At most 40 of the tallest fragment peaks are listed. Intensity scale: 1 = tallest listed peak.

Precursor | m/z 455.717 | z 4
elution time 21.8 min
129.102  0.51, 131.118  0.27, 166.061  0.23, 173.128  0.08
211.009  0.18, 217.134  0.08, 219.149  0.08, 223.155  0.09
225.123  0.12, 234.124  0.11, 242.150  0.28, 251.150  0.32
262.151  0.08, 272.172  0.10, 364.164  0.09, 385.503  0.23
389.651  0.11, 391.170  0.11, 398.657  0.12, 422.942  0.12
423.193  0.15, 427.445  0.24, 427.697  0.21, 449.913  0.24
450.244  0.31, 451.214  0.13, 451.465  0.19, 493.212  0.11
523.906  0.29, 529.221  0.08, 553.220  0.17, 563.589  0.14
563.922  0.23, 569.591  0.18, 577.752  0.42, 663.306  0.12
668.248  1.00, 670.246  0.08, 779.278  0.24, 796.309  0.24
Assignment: IHTGEKPFEC(cam)KEC(cam)GK (confidence 80%); LHTGEKPFEC(cam)KEC(cam)GK (confidence 20%)
The I/L forms fit the peaks equally well.
Measured neutral mass: 1818.839 Da
Identified fragments (best match):
- y1-H2O, 129.10
- a2, 223.16
- b2, 251.15
- y3, 364.16
- y9+++, 385.50
- y6++, 391.17
- y14++++, 427.45
- y14++++ isotope, 427.70
- p-H2O++++, 451.21
- p-NH3++++, 451.47
- y4, 493.21
- y13+++, 523.91
- y8++, 529.22
- y14+++, 569.59
- y9++, 577.75

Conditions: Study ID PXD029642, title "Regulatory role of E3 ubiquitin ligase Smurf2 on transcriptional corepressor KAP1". Sample species: Homo sapiens. Sample conditions: strain: HEK293T; material: cells; genotype: FLAG-KAP1 overexpression. The digesting enzyme was trypsin. Note that the data were acquired on Q Exactive with HCD fragmentation.